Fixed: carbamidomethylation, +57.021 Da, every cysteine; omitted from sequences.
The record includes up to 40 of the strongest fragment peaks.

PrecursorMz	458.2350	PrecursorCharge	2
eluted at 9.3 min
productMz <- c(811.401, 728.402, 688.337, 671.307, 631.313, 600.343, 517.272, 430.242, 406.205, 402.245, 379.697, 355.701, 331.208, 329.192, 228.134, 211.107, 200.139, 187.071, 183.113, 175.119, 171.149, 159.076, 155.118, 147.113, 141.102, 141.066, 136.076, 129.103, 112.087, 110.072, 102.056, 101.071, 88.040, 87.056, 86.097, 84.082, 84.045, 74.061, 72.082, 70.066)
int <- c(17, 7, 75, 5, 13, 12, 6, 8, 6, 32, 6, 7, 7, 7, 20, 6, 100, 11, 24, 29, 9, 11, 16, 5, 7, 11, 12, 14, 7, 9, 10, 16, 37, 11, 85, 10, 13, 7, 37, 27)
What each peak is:
175.12	y1 +R
331.21	y3 +GV
402.25	y4 +A
517.27	y5 +D
631.31	y6 +N
688.34	y7 +G
228.13	b2 +NL
671.31	y7-17
211.11	b2-17
87.06	a1
200.14	a2
159.08	int(DA-28)
187.07	int(DA)
72.08	imm(V)
86.10	imm(L/I)
88.04	imm(D)
112.09	imm(R-17)
Sequence: NLGNDAGVR - 99%
Molecular formula: C36H62N14O14; Theoretical neutral mass: 914.4570 Da; Error: -1.7 ppm; Backbone bonds with an ion: 6 of 8; Measured neutral mass: 914.455 Da

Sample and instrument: Taxonomy: Myxococcus xanthus DK 1622. Digestion protease: trypsin. MS instrument: Q Exactive.